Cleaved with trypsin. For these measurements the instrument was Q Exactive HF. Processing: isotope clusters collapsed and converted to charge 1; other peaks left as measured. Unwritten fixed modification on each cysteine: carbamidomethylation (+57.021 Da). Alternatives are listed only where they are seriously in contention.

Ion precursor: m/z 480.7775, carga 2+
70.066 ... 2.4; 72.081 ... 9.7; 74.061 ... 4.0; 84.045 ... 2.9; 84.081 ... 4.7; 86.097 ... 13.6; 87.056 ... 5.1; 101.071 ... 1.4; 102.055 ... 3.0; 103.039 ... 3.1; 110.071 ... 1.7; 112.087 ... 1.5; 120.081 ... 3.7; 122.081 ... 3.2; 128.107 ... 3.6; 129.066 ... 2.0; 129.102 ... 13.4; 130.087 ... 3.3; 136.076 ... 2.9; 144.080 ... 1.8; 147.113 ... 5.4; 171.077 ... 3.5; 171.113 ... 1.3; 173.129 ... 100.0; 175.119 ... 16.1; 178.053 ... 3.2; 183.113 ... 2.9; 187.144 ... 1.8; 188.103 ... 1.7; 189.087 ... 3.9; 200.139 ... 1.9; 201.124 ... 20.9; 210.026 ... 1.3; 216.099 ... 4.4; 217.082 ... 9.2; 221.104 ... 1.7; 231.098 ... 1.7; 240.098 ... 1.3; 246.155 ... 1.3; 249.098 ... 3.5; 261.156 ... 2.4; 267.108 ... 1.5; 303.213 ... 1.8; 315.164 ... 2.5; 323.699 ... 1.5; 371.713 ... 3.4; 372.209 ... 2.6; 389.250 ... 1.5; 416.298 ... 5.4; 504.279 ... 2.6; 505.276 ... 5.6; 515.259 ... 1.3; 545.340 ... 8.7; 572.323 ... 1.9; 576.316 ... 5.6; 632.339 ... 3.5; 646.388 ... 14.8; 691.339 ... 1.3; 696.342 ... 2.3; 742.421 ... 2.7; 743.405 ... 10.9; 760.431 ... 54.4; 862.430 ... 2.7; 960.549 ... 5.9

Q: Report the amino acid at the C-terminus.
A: R = arginine.

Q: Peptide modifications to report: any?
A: No modification to report.

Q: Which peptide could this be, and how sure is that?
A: SINTELKR
Posterior probability: 99%
Next best: n/a

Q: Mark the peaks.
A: 173.129 -> a2 | 760.431 -> y6 | 201.124 -> b2 | 175.119 -> y1 | 646.388 -> y5 | 86.097 -> imm L/I | 743.405 -> y6-NH3 | 545.340 -> y4 | 960.549 -> p | 416.298 -> y3 | 87.056 -> imm N | 84.081 -> imm K-NH3 | 216.099 -> internal-NT | 74.061 -> imm T | 371.713 -> y6-H2O(2+) | 102.055 -> imm E | 84.045 -> imm E-H2O | 183.113 -> b2-H2O | 742.421 -> y6-H2O | 372.209 -> y6-NH3(2+) | 315.164 -> b3 | 303.213 -> y2 | 231.098 -> internal-TE | 188.103 -> internal-NT-CO | 112.087 -> imm R-NH3 | 323.699 -> y5(2+)

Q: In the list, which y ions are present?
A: y1, y2, y3, y4, y5 and y6.

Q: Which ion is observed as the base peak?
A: That peak, m/z 173.129, is a2: the first 2 residues (SI), charge 1+, minus CO.